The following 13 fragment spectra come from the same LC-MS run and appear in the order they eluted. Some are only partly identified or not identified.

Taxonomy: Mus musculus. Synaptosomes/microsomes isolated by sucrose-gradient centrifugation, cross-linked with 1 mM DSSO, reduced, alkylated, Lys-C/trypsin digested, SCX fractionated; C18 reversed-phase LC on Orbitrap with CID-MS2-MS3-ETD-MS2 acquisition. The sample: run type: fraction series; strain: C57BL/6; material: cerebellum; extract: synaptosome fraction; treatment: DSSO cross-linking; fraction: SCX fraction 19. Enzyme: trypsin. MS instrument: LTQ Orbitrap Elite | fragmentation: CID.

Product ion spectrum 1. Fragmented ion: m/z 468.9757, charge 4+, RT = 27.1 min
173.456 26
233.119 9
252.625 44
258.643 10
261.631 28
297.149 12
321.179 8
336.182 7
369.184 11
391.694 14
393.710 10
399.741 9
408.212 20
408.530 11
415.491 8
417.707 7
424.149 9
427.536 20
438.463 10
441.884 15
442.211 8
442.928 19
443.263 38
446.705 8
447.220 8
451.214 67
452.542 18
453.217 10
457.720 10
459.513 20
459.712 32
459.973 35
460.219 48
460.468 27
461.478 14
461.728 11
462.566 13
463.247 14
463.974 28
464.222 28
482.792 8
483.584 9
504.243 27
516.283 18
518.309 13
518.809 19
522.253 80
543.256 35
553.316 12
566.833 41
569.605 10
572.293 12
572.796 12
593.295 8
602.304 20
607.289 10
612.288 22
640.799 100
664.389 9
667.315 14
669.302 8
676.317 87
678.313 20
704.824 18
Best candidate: LIERDSHNEEGAGGSSSK 0.90
Modifications: none | Theoretical neutral mass: 1871.8609 Da | Bonds covered: 6 of 17 | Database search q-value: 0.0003
Explained peaks: 233.119 y5(2+) | 252.625 y6-H2O(2+) | 261.631 y6(2+) | 297.149 y7(2+) | 321.179 y3 | 408.212 y4 | 408.530 b10(3+) | 417.707 b7-NH3(2+) | 427.536 b11(3+) | 447.220 y5-H2O | 451.214 b12(3+) | 504.243 y6-H2O | 522.253 y6 | 593.295 y7 | 612.288 b10(2+) | 640.799 b11(2+) | 667.315 b12-H2O(2+) | 676.317 b12(2+) | 704.824 b13(2+)

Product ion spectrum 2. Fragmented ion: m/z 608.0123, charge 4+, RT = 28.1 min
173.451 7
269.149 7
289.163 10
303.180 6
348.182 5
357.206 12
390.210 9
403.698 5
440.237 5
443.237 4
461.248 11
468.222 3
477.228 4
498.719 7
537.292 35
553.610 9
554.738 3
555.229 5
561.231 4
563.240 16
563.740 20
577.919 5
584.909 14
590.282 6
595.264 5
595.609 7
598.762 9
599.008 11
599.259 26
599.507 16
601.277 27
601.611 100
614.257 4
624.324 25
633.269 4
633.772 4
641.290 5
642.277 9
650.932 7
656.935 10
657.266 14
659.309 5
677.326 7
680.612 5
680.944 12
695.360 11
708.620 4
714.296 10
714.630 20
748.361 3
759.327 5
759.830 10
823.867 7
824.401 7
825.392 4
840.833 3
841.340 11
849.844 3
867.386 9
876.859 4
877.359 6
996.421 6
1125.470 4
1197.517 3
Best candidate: GKHPDGEEDGNSDQSQASEATGGR 0.90
Modifications: none | Theoretical neutral mass: 2428.0123 Da | Bonds covered: 5 of 23 | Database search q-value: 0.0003
Explained peaks: 289.163 y3 | 390.210 y4 | 443.237 y5-H2O | 461.248 y5 | 561.231 b16(3+) | 584.909 b17(3+) | 595.264 y12-NH3(2+) | 656.935 b19(3+) | 657.266 b19(3+)+i | 659.309 y7-H2O | 677.326 y7 | 680.612 b20(3+) | 680.944 b20(3+)+i | 714.296 b21(3+) | 714.630 b21(3+)+i | 748.361 y8 | 841.340 b16(2+) | 876.859 b17(2+) | 877.359 b17(2+)+i

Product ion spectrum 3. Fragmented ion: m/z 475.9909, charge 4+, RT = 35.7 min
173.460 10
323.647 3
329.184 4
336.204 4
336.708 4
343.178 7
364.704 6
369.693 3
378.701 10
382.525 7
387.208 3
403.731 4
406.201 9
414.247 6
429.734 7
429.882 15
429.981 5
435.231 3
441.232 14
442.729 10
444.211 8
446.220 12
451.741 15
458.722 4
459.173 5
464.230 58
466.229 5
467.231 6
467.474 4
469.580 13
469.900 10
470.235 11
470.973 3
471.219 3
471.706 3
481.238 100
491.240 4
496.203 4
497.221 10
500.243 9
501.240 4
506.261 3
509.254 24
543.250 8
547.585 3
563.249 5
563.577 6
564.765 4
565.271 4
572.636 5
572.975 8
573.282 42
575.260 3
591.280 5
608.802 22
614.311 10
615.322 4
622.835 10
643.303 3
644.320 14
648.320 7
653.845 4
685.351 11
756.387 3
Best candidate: IKEDGAAAQDGRLQEGDK 0.90
Modifications: none | Theoretical neutral mass: 1899.9286 Da | Bonds covered: 5 of 17 | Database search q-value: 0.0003
Explained peaks: 343.178 b7(2+) | 369.693 b8-H2O(2+) | 378.701 b8(2+) | 382.525 y10(3+) | 406.201 y11(3+) | 429.882 y12(3+) | 442.729 b9(2+) | 451.741 y8(2+) | 491.240 b10-H2O(2+) | 500.243 b10(2+) | 509.254 y9(2+) | 564.765 y10-NH3(2+) | 565.271 y10-NH3(2+)+i | 573.282 y10(2+) | 608.802 y11(2+) | 614.311 b6 | 644.320 y12(2+) | 685.351 b7 | 756.387 b8

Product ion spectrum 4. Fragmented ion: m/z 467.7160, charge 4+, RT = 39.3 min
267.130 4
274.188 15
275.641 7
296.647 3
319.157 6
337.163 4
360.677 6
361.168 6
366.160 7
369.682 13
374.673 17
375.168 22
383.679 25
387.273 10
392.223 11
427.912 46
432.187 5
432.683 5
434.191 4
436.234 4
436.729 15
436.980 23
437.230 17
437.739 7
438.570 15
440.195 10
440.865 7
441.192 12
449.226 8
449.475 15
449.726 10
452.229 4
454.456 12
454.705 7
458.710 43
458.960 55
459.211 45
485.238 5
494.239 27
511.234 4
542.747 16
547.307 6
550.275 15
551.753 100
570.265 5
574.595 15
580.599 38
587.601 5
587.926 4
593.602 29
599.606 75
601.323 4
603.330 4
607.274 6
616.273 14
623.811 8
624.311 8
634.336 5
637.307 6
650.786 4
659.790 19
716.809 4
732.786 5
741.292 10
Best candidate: AGAHVNSEDDHTSC(+57.02)IVR 0.99
Modifications: carbamidomethylation on C14 | Theoretical neutral mass: 1866.8279 Da | Bonds covered: 13 of 16 | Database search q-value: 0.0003
Explained peaks: 267.130 b6-NH3(2+) | 274.188 y2 | 275.641 b6(2+) | 319.157 b7(2+) | 337.163 b4 | 374.673 b8-H2O(2+) | 375.168 b8-NH3(2+) | 383.679 b8(2+) | 387.273 y3 | 432.187 b9-H2O(2+) | 432.683 b9-NH3(2+) | 436.234 b5 | 436.729 y7(2+) | 440.195 y11(3+) | 441.192 b9(2+) | 485.238 y8-H2O(2+) | 494.239 y8(2+) | 511.234 y13(3+) | 542.747 y9-H2O(2+) | 547.307 y4 | 550.275 b6 | 551.753 y9(2+) | 580.599 y15(3+) | 599.606 y16(3+) | 607.274 y10-H2O(2+) | 616.273 y10(2+) | 634.336 y5 | 637.307 b7 | 650.786 y11-H2O(2+) | 659.790 y11(2+) | 716.809 y12(2+) | 741.292 b14(2+)

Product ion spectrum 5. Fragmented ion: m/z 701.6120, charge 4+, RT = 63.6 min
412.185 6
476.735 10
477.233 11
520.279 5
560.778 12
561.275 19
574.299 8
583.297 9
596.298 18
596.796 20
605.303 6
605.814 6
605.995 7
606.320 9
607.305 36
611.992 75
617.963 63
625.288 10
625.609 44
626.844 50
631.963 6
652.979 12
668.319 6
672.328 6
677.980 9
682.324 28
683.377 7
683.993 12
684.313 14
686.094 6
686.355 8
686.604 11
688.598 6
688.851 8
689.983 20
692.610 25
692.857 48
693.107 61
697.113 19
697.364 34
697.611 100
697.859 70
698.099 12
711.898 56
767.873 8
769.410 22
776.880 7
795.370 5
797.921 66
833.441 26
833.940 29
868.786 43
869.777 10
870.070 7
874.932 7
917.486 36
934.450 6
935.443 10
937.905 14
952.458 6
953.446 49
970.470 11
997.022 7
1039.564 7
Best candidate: QAGGGVRGEGTPAAGDGLGRPLGPTPSQSR 0.90
Modifications: none | Theoretical neutral mass: 2802.4121 Da | Bonds covered: 9 of 29 | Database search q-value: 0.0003
Explained peaks: 412.185 internal-PAAGD | 476.735 b11-H2O(2+) | 477.233 b11-H2O(2+)+i | 520.279 y10(2+) | 560.778 b13-H2O(2+) | 561.275 b13-NH3(2+) | 574.299 y5 | 596.298 b14-H2O(2+) | 596.796 b14-NH3(2+) | 605.303 b14(2+) | 611.992 y19(3+) | 626.844 y12(2+) | 682.324 b16-H2O(2+) | 697.113 precursor-H2O(4+) | 697.364 precursor-NH3(4+) | 697.611 precursor-NH3(4+)+i | 697.859 precursor-NH3(4+)+2i | 711.898 y14(2+) | 767.873 b18-NH3(2+) | 769.410 y15(2+) | 795.370 b9-NH3 | 797.921 y16(2+) | 833.441 y17(2+) | 833.940 y17(2+)+i | 868.786 y28(3+) | 917.486 y19(2+) | 952.458 b11-H2O | 953.446 b11-NH3 | 970.470 b11 | 1039.564 y10

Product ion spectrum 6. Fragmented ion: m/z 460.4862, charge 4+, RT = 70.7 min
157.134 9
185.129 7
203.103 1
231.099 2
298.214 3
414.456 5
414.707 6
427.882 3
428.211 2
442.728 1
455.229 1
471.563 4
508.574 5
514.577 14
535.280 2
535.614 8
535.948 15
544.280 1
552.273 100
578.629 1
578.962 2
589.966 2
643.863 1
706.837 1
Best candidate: ALLEMGHPDSEQISRR 0.90
Modifications: none | Theoretical neutral mass: 1837.9105 Da | Bonds covered: 6 of 15 | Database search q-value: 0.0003
Explained peaks: 157.134 a2 | 185.129 b2 | 298.214 b3 | 414.456 y14(4+) | 414.707 y14(4+)+i | 427.882 y11(3+) | 442.728 y15(4+) | 471.563 y12(3+) | 514.577 y13(3+) | 535.280 y9-H2O(2+) | 544.280 y9(2+) | 552.273 y14(3+) | 589.966 y15(3+) | 706.837 y12(2+)

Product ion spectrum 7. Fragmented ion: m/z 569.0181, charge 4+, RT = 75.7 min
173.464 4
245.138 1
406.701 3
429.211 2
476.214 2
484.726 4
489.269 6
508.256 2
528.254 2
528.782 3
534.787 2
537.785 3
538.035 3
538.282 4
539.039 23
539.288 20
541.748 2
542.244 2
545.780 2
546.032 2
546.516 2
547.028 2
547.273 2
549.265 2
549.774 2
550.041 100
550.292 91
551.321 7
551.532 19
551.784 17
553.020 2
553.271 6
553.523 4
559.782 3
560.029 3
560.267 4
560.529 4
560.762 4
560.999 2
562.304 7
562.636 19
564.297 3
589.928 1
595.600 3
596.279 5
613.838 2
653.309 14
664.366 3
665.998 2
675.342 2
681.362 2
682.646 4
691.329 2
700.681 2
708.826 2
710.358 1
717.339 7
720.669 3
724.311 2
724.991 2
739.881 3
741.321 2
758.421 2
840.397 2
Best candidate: LNMHMNVQNGKWESDPSGTK 0.90
Modifications: none | Theoretical neutral mass: 2272.0365 Da | Bonds covered: 8 of 19 | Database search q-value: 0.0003
Explained peaks: 245.138 y5(2+) | 476.214 b8-NH3(2+) | 484.726 b8(2+) | 489.269 y5 | 528.254 b13(3+) | 541.748 b9(2+) | 595.600 b15(3+) | 653.309 y12(2+) | 682.646 y18(3+) | 691.329 y7 | 708.826 y13-NH3(2+) | 717.339 y13(2+) | 720.669 y19(3+) | 741.321 b6 | 840.397 b7

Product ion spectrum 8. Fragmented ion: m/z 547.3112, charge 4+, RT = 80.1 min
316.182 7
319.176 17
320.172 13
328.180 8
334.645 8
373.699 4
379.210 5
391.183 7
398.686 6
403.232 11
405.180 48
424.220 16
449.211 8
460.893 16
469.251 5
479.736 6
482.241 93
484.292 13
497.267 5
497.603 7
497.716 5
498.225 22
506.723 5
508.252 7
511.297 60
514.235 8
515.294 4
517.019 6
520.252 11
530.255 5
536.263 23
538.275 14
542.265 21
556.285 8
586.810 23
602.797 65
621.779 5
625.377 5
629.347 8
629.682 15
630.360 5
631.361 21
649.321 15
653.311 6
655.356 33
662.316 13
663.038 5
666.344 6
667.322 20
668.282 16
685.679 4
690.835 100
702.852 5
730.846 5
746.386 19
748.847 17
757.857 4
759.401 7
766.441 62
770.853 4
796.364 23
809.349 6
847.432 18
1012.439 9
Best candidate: RGGPTSVPNAPLAVAVSSRPPR 0.60
Explained peaks: 319.176 b7-H2O(2+) | 328.180 b7(2+) | 469.251 b5 | 511.297 y15(3+) | 538.275 b6-H2O | 556.285 b6 | 625.377 y12(2+) | 655.356 b7 | 766.441 y15(2+)

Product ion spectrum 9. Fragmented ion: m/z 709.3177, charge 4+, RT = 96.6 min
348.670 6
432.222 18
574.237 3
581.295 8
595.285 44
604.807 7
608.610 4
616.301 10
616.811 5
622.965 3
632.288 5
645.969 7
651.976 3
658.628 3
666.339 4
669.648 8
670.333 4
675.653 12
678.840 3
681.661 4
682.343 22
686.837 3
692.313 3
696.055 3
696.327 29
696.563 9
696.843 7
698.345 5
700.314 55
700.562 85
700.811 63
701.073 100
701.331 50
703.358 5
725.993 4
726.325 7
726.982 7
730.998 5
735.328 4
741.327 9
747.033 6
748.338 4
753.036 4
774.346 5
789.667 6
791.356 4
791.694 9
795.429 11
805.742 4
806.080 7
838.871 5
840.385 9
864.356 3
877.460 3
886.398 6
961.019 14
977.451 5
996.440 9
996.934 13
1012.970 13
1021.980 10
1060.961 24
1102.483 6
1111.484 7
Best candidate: EWFEDSLSQVNHHGAASNETYQER 0.90
Modifications: none | Theoretical neutral mass: 2833.2328 Da | Bonds covered: 6 of 23 | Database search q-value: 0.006
Explained peaks: 348.670 y5(2+) | 432.222 y3 | 574.237 b4-H2O | 595.285 y4 | 696.327 y5 | 741.327 y13-H2O(2+) | 748.338 y20(3+) | 791.356 y21(3+) | 791.694 y21(3+)+i | 840.385 y22(3+) | 996.440 b18-H2O(2+) | 996.934 b18-NH3(2+) | 1060.961 b19-H2O(2+) | 1111.484 b20-H2O(2+)

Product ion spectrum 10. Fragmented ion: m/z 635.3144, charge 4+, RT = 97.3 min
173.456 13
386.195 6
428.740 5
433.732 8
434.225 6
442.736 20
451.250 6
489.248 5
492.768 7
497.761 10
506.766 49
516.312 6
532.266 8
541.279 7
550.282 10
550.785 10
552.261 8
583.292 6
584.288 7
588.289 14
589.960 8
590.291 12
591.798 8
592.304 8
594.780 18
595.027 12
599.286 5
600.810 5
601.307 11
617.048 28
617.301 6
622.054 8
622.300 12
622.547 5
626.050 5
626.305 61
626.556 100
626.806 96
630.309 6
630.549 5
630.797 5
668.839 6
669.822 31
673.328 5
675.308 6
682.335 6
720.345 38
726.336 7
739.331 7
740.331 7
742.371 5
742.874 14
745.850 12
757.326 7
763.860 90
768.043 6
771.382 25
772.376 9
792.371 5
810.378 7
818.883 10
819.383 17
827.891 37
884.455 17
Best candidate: LGHYATQLQSTYDRC(+57.02)PMELVR 0.90
Modifications: carbamidomethylation on C15 | Theoretical neutral mass: 2537.2155 Da | Bonds covered: 7 of 20 | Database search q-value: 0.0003
Explained peaks: 386.195 b7(2+) | 433.732 b8-H2O(2+) | 434.225 b8-NH3(2+) | 442.736 b8(2+) | 497.761 b9-H2O(2+) | 506.766 b9(2+) | 516.312 y4 | 541.279 b10-H2O(2+) | 550.282 b10(2+) | 550.785 b10(2+)+i | 552.261 y13(3+) | 588.289 y9(2+) | 589.960 y14(3+) | 590.291 y14(3+)+i | 591.798 b11-H2O(2+) | 592.304 b11-H2O(2+)+i | 600.810 b11(2+) | 669.822 y10(2+) | 673.328 b12-H2O(2+) | 682.335 b12(2+) | 720.345 y11(2+) | 763.860 y12(2+) | 771.382 b7 | 818.883 y13-H2O(2+) | 819.383 y13-NH3(2+) | 827.891 y13(2+)

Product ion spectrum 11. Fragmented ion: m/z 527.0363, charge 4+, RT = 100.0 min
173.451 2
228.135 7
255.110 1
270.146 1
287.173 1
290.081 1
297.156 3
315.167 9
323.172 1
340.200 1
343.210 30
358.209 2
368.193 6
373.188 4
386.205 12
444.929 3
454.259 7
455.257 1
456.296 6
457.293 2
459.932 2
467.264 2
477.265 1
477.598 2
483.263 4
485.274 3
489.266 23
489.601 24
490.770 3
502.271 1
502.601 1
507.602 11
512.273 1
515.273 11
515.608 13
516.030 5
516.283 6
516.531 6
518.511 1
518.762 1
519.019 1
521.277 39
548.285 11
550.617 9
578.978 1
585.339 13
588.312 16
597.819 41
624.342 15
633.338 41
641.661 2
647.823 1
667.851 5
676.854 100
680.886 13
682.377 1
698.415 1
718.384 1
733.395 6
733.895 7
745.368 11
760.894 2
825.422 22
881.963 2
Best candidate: KLEVLDIGHNQIC(+57.02)ELPAR 0.90
Modifications: carbamidomethylation on C13 | Theoretical neutral mass: 2104.1099 Da | Bonds covered: 8 of 17 | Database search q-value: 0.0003
Explained peaks: 343.210 y3 | 373.188 y6(2+) | 454.259 b12(3+) | 456.296 y4 | 507.602 b13(3+) | 550.617 b14(3+) | 578.978 y15(3+) | 585.339 y5 | 588.312 b15(3+) | 624.342 b11(2+) | 647.823 y11(2+) | 680.886 b12(2+) | 698.415 b6 | 745.368 y6 | 760.894 b13(2+) | 825.422 b14(2+) | 881.963 b15(2+)

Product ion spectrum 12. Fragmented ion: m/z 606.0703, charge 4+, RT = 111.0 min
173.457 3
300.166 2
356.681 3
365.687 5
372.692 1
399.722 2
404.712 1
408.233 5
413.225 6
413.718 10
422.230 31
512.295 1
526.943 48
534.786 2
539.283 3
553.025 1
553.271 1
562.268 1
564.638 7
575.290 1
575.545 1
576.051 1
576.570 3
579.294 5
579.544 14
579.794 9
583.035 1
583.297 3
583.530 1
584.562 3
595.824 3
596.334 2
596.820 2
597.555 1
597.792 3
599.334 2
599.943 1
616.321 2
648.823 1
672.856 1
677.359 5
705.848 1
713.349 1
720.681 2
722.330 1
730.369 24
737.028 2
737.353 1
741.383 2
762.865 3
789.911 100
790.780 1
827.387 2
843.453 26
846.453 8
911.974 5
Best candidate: ARVNASMLPQYIDRPVC(+57.02)FVGK 0.90
Modifications: carbamidomethylation on C17 | Theoretical neutral mass: 2420.2457 Da | Bonds covered: 8 of 20 | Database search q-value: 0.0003
Explained peaks: 300.166 b6(2+) | 356.681 b7-H2O(2+) | 365.687 b7(2+) | 413.225 b8-H2O(2+) | 413.718 b8-NH3(2+) | 422.230 b8(2+) | 512.295 b5 | 526.943 y13(3+) | 534.786 b10(2+) | 539.283 y9(2+) | 564.638 y14(3+) | 595.824 y10(2+) | 616.321 b11(2+) | 672.856 b12(2+) | 677.359 y11(2+) | 713.349 b7-NH3 | 730.369 b7 | 741.383 y12(2+) | 789.911 y13(2+) | 843.453 b8 | 846.453 y14(2+) | 911.974 y15(2+)

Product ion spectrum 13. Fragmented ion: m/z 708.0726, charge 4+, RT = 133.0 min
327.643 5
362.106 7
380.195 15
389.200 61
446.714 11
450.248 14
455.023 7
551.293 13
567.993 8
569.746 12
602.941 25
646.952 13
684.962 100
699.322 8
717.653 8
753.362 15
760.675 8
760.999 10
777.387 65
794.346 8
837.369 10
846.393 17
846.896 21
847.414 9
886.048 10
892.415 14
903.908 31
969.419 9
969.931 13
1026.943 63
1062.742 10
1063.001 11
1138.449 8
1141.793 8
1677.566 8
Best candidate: IDRNGDRDTDFSLWDMDPETGAFR 0.90
Modifications: none | Theoretical neutral mass: 2828.2460 Da | Bonds covered: 7 of 23 | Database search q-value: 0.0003
Explained peaks: 327.643 b6-NH3(2+) | 380.195 y7-H2O(2+) | 389.200 y7(2+) | 446.714 y8(2+) | 450.248 y4 | 551.293 y5 | 569.746 y10(2+) | 602.941 b15(3+) | 684.962 b17(3+) | 753.362 b13(2+) | 777.387 y7 | 846.393 b14(2+) | 846.896 b14(2+)+i | 892.415 y8 | 903.908 b15(2+) | 969.419 b16(2+) | 1026.943 b17(2+)